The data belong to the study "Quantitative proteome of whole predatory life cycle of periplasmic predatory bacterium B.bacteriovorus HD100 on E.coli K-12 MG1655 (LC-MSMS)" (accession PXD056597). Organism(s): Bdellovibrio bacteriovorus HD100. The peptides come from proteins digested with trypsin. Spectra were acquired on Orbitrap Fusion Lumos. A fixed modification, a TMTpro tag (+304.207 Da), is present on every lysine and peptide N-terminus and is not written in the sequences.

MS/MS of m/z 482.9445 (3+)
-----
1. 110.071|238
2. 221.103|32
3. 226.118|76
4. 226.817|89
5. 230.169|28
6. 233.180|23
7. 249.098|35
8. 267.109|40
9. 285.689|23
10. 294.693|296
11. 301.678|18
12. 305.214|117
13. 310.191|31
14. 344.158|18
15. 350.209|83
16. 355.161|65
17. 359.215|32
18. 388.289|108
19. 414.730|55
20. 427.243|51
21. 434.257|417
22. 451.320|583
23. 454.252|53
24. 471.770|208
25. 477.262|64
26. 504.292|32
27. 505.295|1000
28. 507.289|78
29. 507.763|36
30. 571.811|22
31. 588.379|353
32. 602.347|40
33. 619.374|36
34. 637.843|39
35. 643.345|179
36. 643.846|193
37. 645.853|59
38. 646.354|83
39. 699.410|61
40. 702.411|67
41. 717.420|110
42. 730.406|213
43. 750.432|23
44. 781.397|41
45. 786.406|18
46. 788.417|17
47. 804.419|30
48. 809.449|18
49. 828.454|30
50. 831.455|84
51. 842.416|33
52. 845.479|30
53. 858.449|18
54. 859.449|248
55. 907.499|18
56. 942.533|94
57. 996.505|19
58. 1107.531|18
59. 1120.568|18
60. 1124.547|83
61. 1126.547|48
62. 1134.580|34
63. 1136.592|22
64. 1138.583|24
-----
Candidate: EAPQEHK (confident, 99%)
Mods: only the fixed ones | Elemental formula: C51[13C]14H105N13[15N]4O19 | Explained intensity: 74% | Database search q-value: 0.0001 | From protein: Putative DNA alkylation repair enzyme (Bd1342, Q6MNB7) | Residues: 231-237 | Protein's organism: Bdellovibrio bacteriovorus | Measured neutral mass: 1445.812 Da
Matched peaks: 451.320 (y1) | 588.379 (y2) | 294.693 (y2 2+) | 717.420 (y3) | 359.215 (y3 2+) | 845.479 (y4) | 942.533 (y5) | 471.770 (y5 2+) | 507.289 (y6 2+) | 434.257 (b1) | 505.295 (b2) | 602.347 (b3) | 730.406 (b4) | 859.449 (b5) | 996.505 (b6) | 699.410 (y3-H2O) | 350.209 (y3-H2O 2+) | 828.454 (y4-NH3) | 414.730 (y4-NH3 2+) | 842.416 (b5-NH3) | 702.411 (a4) | 831.455 (a5) | 226.118 (internal PQ) | 249.098 (internal EH-H2O) | 267.109 (internal EH) | 355.161 (internal PQE) | 110.071 (imm. H) | 305.214 (whole tag)